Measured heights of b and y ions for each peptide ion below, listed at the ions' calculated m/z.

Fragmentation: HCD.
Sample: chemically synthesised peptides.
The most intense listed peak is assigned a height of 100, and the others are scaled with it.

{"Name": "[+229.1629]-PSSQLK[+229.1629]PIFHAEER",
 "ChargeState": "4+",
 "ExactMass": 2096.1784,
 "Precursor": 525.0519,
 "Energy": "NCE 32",
 "data": [[175.119, 22, "y1"], [304.162, 17, "y2"], [321.154, 28, "y5^2"], [394.688, 6, "y6^2"], [433.204, 11, "y3"], [499.756, 17, "y8^2"], [501.287, 6, "b3"], [504.241, 28, "y4"], [531.989, 11, "b10^3"], [550.347, 100, "b6^2"], [598.682, 6, "b12^3"], [629.346, 28, "b4"], [641.300, 28, "y5"], [641.696, 6, "b13^3"], [655.416, 39, "b8^2"], [678.385, 11, "y9^2"], [728.950, 44, "b9^2"], [788.369, 22, "y6"], [998.505, 28, "y8"]]}

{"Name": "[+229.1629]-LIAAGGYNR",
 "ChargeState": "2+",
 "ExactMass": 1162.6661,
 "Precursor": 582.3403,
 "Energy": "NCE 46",
 "data": [[175.119, 72, "y1"], [289.162, 9, "y2"], [343.254, 100, "b1"], [452.225, 4, "y3"], [456.338, 56, "b2"], [509.247, 5, "y4"], [527.375, 63, "b3"], [566.268, 11, "y5"], [598.413, 21, "b4"], [637.305, 9, "y6"], [655.434, 28, "b5"], [708.342, 19, "y7"], [712.456, 32, "b6"], [821.426, 17, "y8"], [875.519, 2, "b7"]]}

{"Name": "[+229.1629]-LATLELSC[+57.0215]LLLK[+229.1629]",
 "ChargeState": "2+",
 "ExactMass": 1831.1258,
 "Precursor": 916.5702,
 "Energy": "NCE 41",
 "data": [[343.254, 94, "b1"], [376.276, 100, "y1"], [414.291, 76, "b2"], [489.360, 62, "y2"], [515.339, 81, "b3"], [602.444, 35, "y3"], [628.423, 44, "b4"], [715.528, 14, "y4"], [757.466, 96, "b5"], [870.550, 31, "b6"], [875.559, 12, "y5"], [957.582, 21, "b7"], [962.591, 19, "y6"], [1075.675, 10, "y7"], [1117.612, 15, "b8"], [1204.717, 7, "y8"], [1230.697, 12, "b9"], [1317.801, 4, "y9"], [1343.781, 8, "b10"], [1418.849, 3, "y10"], [1456.865, 2, "b11"], [1489.886, 4, "y11"]]}

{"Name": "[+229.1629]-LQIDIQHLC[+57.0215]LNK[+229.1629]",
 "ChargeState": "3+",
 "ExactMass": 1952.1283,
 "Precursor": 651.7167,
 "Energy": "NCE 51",
 "data": [[343.254, 29, "b1"], [376.276, 11, "y1"], [471.313, 48, "b2"], [490.319, 12, "y2"], [584.397, 11, "b3"], [603.403, 6, "y3"], [699.424, 100, "b4"], [763.433, 6, "y4"], [812.508, 10, "b5"], [876.517, 2, "y5"], [940.567, 7, "b6"]]}

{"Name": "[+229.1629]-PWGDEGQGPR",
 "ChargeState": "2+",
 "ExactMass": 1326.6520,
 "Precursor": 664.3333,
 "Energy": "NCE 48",
 "data": [[175.119, 57, "y1"], [272.172, 39, "y2"], [327.223, 6, "b1"], [329.193, 39, "y3"], [457.252, 10, "y4"], [513.302, 23, "b2"], [514.273, 87, "y5"], [570.324, 17, "b3"], [643.316, 100, "y6"], [685.351, 77, "b4"], [758.343, 6, "y7"], [814.393, 14, "b5"], [815.364, 17, "y8"], [871.415, 10, "b6"], [999.473, 3, "b7"], [1001.444, 9, "y9"]]}

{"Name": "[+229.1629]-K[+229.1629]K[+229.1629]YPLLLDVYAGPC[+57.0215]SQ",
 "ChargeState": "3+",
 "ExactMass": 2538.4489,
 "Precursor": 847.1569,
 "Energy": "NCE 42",
 "data": [[147.076, 9, "y1"], [234.108, 11, "y2"], [394.139, 2, "y3"], [472.847, 4, "b2^2"], [491.192, 7, "y4"], [548.213, 3, "y5"], [554.378, 18, "b3^2"], [587.428, 5, "b1"], [602.905, 3, "b4^2"], [659.447, 26, "b5^2"], [715.989, 21, "b6^2"], [772.531, 9, "b7^2"], [830.044, 100, "b8^2"], [879.578, 9, "b9^2"], [944.686, 2, "b2"], [961.110, 2, "b10^2"], [1107.749, 2, "b3"]]}

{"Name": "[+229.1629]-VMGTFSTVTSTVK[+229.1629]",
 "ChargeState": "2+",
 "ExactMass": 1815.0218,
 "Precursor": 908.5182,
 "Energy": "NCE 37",
 "data": [[329.239, 89, "b1"], [376.276, 100, "y1"], [460.279, 44, "b2"], [475.344, 27, "y2"], [517.301, 23, "b3"], [576.392, 23, "y3"], [618.348, 36, "b4"], [663.424, 34, "y4"], [764.472, 46, "y5"], [765.417, 23, "b5"], [852.449, 26, "b6"], [863.540, 15, "y6"], [953.496, 26, "b7"], [964.588, 13, "y7"], [1051.620, 22, "y8"], [1052.565, 23, "b8"], [1153.612, 16, "b9"], [1198.688, 14, "y9"], [1240.645, 10, "b10"], [1299.736, 5, "y10"], [1341.692, 6, "b11"], [1356.757, 12, "y11"], [1440.761, 6, "b12"], [1487.798, 20, "y12"]]}

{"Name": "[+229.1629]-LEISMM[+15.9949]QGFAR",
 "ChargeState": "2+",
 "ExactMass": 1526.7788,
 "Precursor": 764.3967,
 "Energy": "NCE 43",
 "data": [[175.119, 72, "y1"], [246.156, 12, "y2"], [343.254, 66, "b1"], [393.224, 9, "y3"], [450.246, 18, "y4"], [472.297, 100, "b2"], [578.305, 18, "y5"], [585.381, 40, "b3"], [672.413, 64, "b4"], [803.453, 29, "b5"]]}

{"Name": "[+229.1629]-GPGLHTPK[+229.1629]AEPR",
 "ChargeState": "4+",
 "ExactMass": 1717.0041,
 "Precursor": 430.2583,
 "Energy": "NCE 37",
 "data": [[175.119, 19, "y1"], [272.172, 100, "y2"], [287.192, 13, "b1"], [309.526, 1, "y6^3"], [346.208, 18, "b5^2"], [384.244, 1, "b2"], [388.894, 2, "y8^3"], [396.732, 10, "b6^2"], [415.258, 6, "y5^2"], [416.261, 1, "b8^3"], [439.940, 1, "b9^3"], [441.266, 58, "b3"], [463.785, 88, "y6^2"], [472.251, 5, "y4"], [477.947, 1, "y11^3"], [482.954, 1, "b10^3"], [514.309, 28, "y7^2"], [515.305, 5, "b11^3"], [554.350, 91, "b4"], [582.838, 6, "y8^2"], [691.409, 3, "b5"], [772.453, 5, "b11^2"], [926.562, 2, "y6"]]}

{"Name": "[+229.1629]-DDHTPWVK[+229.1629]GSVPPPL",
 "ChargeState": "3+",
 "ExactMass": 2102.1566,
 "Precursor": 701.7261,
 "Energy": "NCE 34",
 "data": [[132.102, 6, "y1"], [229.155, 56, "y2"], [299.145, 10, "b3^2"], [326.207, 100, "y3"], [345.197, 28, "b1"], [349.669, 10, "b4^2"], [423.260, 61, "y4"], [460.224, 40, "b2"], [491.235, 5, "b6^2"], [597.283, 19, "b3"], [698.331, 25, "b4"], [719.398, 9, "b8^2"], [747.909, 12, "b9^2"], [791.425, 40, "b10^2"], [840.959, 20, "b11^2"], [981.463, 2, "b6"]]}

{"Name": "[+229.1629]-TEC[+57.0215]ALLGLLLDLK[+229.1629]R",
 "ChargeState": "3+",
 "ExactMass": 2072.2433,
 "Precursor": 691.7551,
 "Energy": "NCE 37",
 "data": [[175.119, 38, "y1"], [266.692, 3, "y2^2"], [323.234, 100, "y3^2"], [331.218, 14, "b1"], [380.748, 9, "y4^2"], [437.290, 5, "y5^2"], [460.260, 19, "b2"], [493.832, 8, "y6^2"], [532.377, 3, "y2"], [550.374, 5, "y7^2"], [578.884, 11, "y8^2"], [620.291, 15, "b3"], [635.426, 9, "y9^2"], [645.461, 19, "y3"], [691.328, 43, "b4"], [727.487, 7, "y11^2"], [760.488, 12, "y4"], [804.412, 45, "b5"], [807.502, 13, "y12^2"], [872.024, 11, "y13^2"], [873.572, 17, "y5"], [917.496, 16, "b6"], [950.073, 17, "b13^2"], [974.518, 36, "b7"], [986.656, 13, "y6"], [1087.602, 14, "b8"], [1099.740, 3, "y7"], [1156.761, 20, "y8"], [1200.686, 5, "b9"], [1269.846, 9, "y9"], [1313.770, 1, "b10"], [1382.930, 3, "y10"], [1428.797, 8, "b11"], [1453.967, 1, "y11"]]}

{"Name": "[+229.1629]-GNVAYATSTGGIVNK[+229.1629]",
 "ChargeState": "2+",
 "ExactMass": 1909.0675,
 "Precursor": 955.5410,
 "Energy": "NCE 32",
 "data": [[287.192, 12, "b1"], [376.276, 57, "y1"], [401.235, 41, "b2"], [490.319, 73, "y2"], [500.303, 63, "b3"], [571.340, 100, "b4"], [589.387, 48, "y3"], [702.471, 9, "y4"], [734.403, 84, "b5"], [759.493, 14, "y5"], [805.441, 64, "b6"], [816.514, 45, "y6"], [906.488, 41, "b7"], [917.562, 26, "y7"], [993.520, 19, "b8"], [1004.594, 45, "y8"], [1094.568, 14, "b9"], [1105.641, 58, "y9"], [1151.589, 10, "b10"], [1176.679, 58, "y10"], [1208.611, 28, "b11"], [1321.695, 31, "b12"], [1339.742, 51, "y11"], [1410.779, 40, "y12"], [1420.763, 29, "b13"], [1509.847, 7, "y13"], [1534.806, 16, "b14"], [1623.890, 4, "y14"]]}

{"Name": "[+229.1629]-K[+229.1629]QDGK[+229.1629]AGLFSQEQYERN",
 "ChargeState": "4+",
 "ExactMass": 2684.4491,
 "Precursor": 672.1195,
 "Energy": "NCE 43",
 "data": [[133.061, 13, "y1"], [289.162, 34, "y2"], [294.218, 24, "b1^2"], [358.247, 10, "b2^2"], [415.603, 4, "b5^3"], [415.760, 100, "b3^2"], [418.204, 14, "y3"], [439.282, 11, "b6^3"], [444.271, 6, "b4^2"], [458.289, 53, "b7^3"], [495.983, 44, "b8^3"], [545.006, 26, "b9^3"], [574.017, 21, "b10^3"], [581.268, 23, "y4"], [587.428, 19, "b1"], [616.703, 19, "b11^3"], [622.900, 5, "b5^2"], [659.717, 13, "b12^3"], [686.929, 25, "b7^2"], [702.403, 6, "b13^3"], [709.326, 23, "y5"], [743.471, 17, "b8^2"], [799.772, 3, "b15^3"], [817.006, 10, "b9^2"], [830.514, 20, "b3"], [838.369, 15, "y6"], [860.522, 5, "b10^2"], [887.535, 3, "b4"], [924.551, 4, "b11^2"], [928.479, 5, "y14^2"], [966.428, 7, "y7"], [989.072, 3, "b12^2"], [1053.460, 12, "y8"], [1200.528, 8, "y9"], [1441.671, 3, "y12"]]}